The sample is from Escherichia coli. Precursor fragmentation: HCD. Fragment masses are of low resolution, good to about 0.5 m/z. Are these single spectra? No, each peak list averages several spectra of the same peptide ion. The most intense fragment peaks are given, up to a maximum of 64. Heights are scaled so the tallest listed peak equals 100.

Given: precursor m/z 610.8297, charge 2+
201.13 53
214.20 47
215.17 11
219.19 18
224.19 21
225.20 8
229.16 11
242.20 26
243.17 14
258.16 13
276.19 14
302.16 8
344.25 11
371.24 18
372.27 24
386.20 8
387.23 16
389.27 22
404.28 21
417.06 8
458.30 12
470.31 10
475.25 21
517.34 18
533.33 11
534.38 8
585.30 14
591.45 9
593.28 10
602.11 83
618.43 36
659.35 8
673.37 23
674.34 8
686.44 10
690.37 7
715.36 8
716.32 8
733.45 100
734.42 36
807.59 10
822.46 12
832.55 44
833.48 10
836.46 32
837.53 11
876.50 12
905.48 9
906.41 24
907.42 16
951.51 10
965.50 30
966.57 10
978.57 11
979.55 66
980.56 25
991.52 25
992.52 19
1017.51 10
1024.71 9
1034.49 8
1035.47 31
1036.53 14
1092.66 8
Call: QLFVN[Deamidated]TLQEK
P(correct): 99%
Next best: none
Modifications: deamidation on N5 | Chemical formula: C55H89N13O18 | Protein match: Aspartate aminotransferase (aspC, P00509) | Location: 323-332 | Organism: Escherichia coli
Peak annotations: 733.45 = y(6), 602.11 = precursor-H2O 2+, 979.55 = y(8), 214.20 = a(2), 832.55 = y(7), 734.42 = y(6) M+1, 618.43 = y(5), 242.20 = b(2), 980.56 = y(8) M+1, 372.27 = b(3)-NH3, 389.27 = b(3), 224.19 = b(2)-H2O, 404.28 = y(3), 371.24 = b(3)-H2O, 517.34 = y(4), 387.23 = y(3)-NH3, 276.19 = y(2), 585.30 = b(5)-H2O, 258.16 = y(2)-H2O, 470.31 = b(4)-H2O, 686.44 = b(6)-H2O, 833.48 = y(7) M+1, 1092.66 = y(9), 715.36 = y(6)-H2O, 417.06 = y(7) 2+